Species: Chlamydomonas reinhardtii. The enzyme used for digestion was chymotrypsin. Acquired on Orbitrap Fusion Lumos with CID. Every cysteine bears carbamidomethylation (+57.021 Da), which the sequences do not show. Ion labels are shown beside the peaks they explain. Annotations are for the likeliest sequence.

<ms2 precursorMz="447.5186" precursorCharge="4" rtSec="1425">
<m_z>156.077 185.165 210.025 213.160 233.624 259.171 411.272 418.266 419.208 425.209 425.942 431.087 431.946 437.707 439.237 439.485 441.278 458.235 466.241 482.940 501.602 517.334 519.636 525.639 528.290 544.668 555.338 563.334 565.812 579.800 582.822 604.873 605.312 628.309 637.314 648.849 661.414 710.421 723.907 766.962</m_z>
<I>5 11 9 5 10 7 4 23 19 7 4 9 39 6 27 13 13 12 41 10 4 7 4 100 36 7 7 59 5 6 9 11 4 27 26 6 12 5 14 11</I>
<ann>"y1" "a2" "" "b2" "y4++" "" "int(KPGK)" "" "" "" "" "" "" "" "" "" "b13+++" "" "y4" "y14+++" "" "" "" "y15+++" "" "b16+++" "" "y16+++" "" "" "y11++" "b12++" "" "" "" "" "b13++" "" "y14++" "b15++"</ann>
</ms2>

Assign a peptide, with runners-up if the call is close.
1) VIKPGKGTKLGEIPNVH, probability 99%

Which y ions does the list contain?
y1, y4, y11, y14, y15 and y16.

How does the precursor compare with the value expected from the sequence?
The mass error is -0.7 ppm, as the calculated m/z is 447.5189.